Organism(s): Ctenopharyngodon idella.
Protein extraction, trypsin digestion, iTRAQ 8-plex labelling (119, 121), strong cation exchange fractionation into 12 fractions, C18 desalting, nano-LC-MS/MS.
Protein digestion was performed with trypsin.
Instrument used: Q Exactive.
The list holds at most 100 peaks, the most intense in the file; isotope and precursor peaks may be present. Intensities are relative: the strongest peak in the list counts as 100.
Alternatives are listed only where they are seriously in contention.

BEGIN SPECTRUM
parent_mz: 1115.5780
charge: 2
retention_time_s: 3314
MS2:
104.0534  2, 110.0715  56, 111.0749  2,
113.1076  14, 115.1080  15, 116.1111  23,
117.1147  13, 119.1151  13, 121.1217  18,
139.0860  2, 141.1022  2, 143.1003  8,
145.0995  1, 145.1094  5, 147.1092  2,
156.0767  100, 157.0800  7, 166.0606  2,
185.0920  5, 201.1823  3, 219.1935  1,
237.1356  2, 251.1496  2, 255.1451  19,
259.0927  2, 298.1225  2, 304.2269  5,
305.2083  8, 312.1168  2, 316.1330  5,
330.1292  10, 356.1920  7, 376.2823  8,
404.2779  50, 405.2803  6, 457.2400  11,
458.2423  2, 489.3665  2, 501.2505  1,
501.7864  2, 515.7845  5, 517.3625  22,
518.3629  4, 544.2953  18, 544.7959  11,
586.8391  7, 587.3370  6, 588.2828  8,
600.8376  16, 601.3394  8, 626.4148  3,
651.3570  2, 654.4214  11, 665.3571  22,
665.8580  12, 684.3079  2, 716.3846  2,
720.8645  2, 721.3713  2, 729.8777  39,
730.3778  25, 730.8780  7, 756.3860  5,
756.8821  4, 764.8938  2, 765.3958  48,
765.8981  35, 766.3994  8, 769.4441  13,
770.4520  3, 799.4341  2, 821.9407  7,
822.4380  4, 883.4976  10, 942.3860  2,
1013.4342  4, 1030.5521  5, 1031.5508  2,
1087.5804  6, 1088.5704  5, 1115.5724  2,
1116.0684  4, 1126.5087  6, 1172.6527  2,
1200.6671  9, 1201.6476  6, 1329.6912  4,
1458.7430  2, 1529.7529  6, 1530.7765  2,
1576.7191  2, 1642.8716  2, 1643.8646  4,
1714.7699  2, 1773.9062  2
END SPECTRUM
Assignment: [+304.2054]-VIHDNFGIEEALMTTVH - 99%
Modified residues: an iTRAQ 8-plex tag on the N-terminus
Formula: C92[13C]7H156N25[15N]O30S
Calculated monoisotopic mass: 2229.1407 Da
Precursor mass error: +0.4 ppm
Intensity explained: 83%
Backbone bonds with an ion: 16 of 16
Measured neutral mass: 2229.141 Da
Specificity: one end was not made by the enzyme
Marked peaks: 104.0534 -> imm M | 110.0715 -> imm H | 111.0749 -> imm H M+1 | 113.1076 -> tag reporter | 115.1080 -> tag reporter | 116.1111 -> tag reporter | 117.1147 -> tag reporter | 119.1151 -> tag reporter | 121.1217 -> tag reporter | 156.0767 -> y1 | 157.0800 -> y1 M+1 | 237.1356 -> y2-H2O | 251.1496 -> int(IH) | 255.1451 -> y2 | 259.0927 -> int(EE) | 312.1168 -> int(EEA-H2O) | 330.1292 -> int(EEA) | 356.1920 -> y3 | 376.2823 -> a1 | 404.2779 -> b1 | 405.2803 -> b1 M+1 | 457.2400 -> y4 | 458.2423 -> y4 M+1 | 489.3665 -> a2 | 517.3625 -> b2 | 518.3629 -> b2 M+1 | 588.2828 -> y5 | 600.8376 -> b8^2+ | 601.3394 -> b8^2+ M+1 | 654.4214 -> b3 | 665.3571 -> b9^2+ | 665.8580 -> b9^2+ M+1 | 720.8645 -> b10-H2O^2+ | 721.3713 -> b10-NH3^2+ | 729.8777 -> b10^2+ | 730.3778 -> b10^2+ M+1 | 730.8780 -> b10^2+ M+2 | 756.3860 -> b11-H2O^2+ | 756.8821 -> b11-H2O^2+ M+1 | 765.3958 -> b11^2+ | 765.8981 -> b11^2+ M+1 | 766.3994 -> b11^2+ M+2 | 769.4441 -> b4 | 770.4520 -> b4 M+1 | 821.9407 -> b12^2+ | 822.4380 -> b12^2+ M+1 | 883.4976 -> b5 | 1030.5521 -> b6 | 1031.5508 -> b6 M+1 | 1087.5804 -> b7 | 1115.5724 -> precursor^2+ | 1116.0684 -> precursor^2+ M+1 | 1200.6671 -> b8 | 1329.6912 -> b9 | 1458.7430 -> b10 | 1576.7191 -> y14 | 1642.8716 -> b12 | 1773.9062 -> b13